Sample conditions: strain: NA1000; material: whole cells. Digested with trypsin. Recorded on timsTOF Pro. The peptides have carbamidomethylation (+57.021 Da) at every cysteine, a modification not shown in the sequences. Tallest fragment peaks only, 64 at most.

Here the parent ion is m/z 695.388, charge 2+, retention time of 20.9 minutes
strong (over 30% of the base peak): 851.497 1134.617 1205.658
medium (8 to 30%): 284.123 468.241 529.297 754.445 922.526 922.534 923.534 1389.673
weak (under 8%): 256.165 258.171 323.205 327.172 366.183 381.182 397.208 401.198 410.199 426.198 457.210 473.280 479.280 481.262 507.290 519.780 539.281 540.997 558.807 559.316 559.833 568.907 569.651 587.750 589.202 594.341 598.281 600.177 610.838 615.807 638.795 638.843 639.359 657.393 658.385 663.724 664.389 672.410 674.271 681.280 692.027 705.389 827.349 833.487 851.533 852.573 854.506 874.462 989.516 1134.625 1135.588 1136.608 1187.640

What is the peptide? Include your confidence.
LAAPDAPPKPSPTK 0.99

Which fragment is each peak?
1134.617: y(11), 1205.658: y(12), 851.497: y(8), 923.534: y(9) isotope, 922.534: y(9), 284.123: int APD, 529.297: y(5), 754.445: y(7), 468.241: b(5), 539.281: b(6), 323.205: int PPK, 657.393: y(6), 507.290: int PPKPS, 638.843: y(13)(2+), 1187.640: y(12)-18, 558.807: y(11)-18(2+), 256.165: b(3), 833.487: y(8)-18

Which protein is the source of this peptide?
Lysophospholipase L2 (CCNA_01808, A0A0H3C897), residues 339 to 352.

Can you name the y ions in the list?
y5, y6, y7, y8, y9, y11, y12 and y13.

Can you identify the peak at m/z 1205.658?
Ion: y(12). m/z: 1205.658. Corresponds to the last 12 residues (APDAPPKPSPTK), charge 1+.